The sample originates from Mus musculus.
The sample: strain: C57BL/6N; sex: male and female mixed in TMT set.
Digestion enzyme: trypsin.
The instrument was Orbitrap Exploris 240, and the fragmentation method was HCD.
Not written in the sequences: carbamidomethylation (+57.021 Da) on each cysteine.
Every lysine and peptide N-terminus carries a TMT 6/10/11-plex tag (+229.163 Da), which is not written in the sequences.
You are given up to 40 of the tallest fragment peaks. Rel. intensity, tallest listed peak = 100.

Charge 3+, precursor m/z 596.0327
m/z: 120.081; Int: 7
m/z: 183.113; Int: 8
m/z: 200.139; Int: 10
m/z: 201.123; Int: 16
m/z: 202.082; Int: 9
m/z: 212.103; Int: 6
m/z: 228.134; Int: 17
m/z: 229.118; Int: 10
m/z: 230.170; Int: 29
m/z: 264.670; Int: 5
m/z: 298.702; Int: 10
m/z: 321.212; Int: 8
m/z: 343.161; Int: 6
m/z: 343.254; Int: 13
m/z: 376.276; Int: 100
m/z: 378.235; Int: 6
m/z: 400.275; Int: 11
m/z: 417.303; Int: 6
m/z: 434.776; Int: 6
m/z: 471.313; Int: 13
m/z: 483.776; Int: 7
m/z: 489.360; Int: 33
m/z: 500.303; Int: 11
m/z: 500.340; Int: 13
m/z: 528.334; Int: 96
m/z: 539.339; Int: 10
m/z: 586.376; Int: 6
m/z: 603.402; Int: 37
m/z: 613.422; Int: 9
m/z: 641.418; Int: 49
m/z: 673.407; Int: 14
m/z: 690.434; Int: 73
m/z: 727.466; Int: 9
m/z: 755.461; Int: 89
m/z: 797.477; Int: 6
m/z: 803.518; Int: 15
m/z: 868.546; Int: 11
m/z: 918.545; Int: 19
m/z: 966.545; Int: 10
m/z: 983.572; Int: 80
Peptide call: LGQLNIDISNIK - 0.99
Molecular formula: C74[13C]8H142N18[15N]2O23
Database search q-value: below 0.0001
Peak labels:
* 183.113 = internal-IS-H2O
* 200.139 = internal-LN-CO
* 201.123 = internal-IS
* 202.082 = internal-SN
* 228.134 = internal-LN
* 229.118 = internal-ID
* 230.170 = whole tag
* 343.161 = internal-NID
* 343.254 = b1
* 376.276 = y1
* 400.275 = b2
* 489.360 = y2
* 500.340 = a3
* 528.334 = b3
* 586.376 = y3-NH3
* 603.402 = y3
* 613.422 = a4
* 641.418 = b4
* 673.407 = y4-NH3
* 690.434 = y4
* 727.466 = a5
* 755.461 = b5
* 803.518 = y5
* 868.546 = b6
* 918.545 = y6
* 966.545 = b7-NH3
* 983.572 = b7